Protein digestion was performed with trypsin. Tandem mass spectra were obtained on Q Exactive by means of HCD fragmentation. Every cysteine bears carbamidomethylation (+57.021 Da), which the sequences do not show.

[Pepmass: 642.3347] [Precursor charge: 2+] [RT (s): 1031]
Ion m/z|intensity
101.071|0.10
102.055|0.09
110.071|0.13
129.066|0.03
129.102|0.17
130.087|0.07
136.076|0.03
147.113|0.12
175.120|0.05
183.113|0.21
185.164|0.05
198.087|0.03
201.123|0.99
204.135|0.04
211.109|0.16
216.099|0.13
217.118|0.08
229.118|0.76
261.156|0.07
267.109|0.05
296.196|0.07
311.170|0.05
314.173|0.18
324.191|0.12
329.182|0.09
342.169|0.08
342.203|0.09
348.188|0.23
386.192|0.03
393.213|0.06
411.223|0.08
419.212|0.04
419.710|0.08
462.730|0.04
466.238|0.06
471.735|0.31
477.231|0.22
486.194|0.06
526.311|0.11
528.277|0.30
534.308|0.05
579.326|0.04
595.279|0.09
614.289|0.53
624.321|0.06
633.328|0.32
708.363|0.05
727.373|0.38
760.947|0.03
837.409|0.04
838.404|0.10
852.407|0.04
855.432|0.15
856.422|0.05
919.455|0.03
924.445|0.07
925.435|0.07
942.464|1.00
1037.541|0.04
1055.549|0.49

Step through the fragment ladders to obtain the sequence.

Neutral mass 1282.655 Da (precursor m/z 642.3347, 2+).

y ladder as read from the C-terminus, with water plus a proton (19.018) as the base:
y1 147.113: +128.095 = K
y2 204.135: +57.022 = G
y3 261.156: +57.021 = G
y4 348.188: +87.032 = S
y5 477.231: +129.043 = E
y6 614.289: +137.058 = H
y7 727.373: +113.084 = L/I
y8 855.432: +128.059 = Q
y9 942.464: +87.032 = S
y10 1055.549: +113.085 = L/I
How far from the last y ion to MH+? 228.11 = a gap that could be D + L/I, or E + V, or M + P

b series, N-terminal residue first, counted from a proton (1.007):
b2 229.118: +228.111 = a gap that could be D + L/I, or E + V, or M + P
b3 342.203: +113.085 = L/I

Putting the steps together: [228.111]LSQLHESGGK. This is not a full sequence. Any L could be I.

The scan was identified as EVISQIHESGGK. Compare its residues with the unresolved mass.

EV accounts for the 228.111 gap (calc. 228.111).
Its calculated mass is 1282.652 Da, and the precursor gives 1282.655.

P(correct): 0.99
Assignments:
101.071,Imm-Q
102.055,a1
110.071,Imm-H
129.102,y1-H2O
130.087,y1-NH3
147.113,y1
198.087,SQ-H2O internal
201.123,a2
204.135,y2
211.109,b2-H2O
216.099,SQ internal
229.118,b2
261.156,y3
267.109,HE internal
311.170,ISQ-H2O internal
324.191,b3-H2O
329.182,ISQ internal
342.203,b3
348.188,y4
411.223,b4-H2O
419.212,y8-H2O++
419.710,y8-NH3++
462.730,y9-H2O++
466.238,SQIH internal
471.735,y9++
477.231,y5
528.277,y10++
614.289,y6
633.328,precursor-H2O++
727.373,y7
838.404,y8-NH3
855.432,y8
919.455,b8-NH3
924.445,y9-H2O
925.435,y9-NH3
942.464,y9
1037.541,y10-H2O
1055.549,y10